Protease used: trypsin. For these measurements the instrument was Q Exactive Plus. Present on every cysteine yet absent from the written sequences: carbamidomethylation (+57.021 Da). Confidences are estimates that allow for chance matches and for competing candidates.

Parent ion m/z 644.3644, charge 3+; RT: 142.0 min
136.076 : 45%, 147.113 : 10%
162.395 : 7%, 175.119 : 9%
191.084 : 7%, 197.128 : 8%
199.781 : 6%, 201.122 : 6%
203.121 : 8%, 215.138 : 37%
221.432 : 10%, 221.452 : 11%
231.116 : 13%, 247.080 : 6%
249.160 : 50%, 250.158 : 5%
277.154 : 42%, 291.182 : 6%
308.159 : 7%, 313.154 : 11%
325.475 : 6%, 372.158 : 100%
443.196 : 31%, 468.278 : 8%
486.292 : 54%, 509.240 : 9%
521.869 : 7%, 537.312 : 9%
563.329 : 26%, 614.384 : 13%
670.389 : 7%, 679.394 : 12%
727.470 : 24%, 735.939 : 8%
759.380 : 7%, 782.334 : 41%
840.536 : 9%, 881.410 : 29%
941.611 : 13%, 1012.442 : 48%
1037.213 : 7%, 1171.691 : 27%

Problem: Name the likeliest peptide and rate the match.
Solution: EIM(+15.99)ALSVTETLIKPLEK [99%]

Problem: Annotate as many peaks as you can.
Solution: 147.113 [y1], 201.122 [int. LS], 215.138 [a2], 372.158 [b3-H2O], 443.196 [b4-H2O], 468.278 [y4-H2O], 486.292 [y4], 614.384 [y5], 670.389 [y12-H2O++], 679.394 [y12++], 727.470 [y6], 735.939 [y13++], 941.611 [y8], 1171.691 [y10]

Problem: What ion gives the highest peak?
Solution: m/z 372.158, ion b3-H2O, the first 3 residues (EIM), charge 1+ after loss of water.

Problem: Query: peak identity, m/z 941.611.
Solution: It is y8 at m/z 941.611: the last 8 residues (TLIKPLEK), charge 1+.

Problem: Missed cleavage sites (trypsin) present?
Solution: No, none.

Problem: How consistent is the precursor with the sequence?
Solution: A theoretical m/z of 644.3638 puts the error at +0.9 ppm.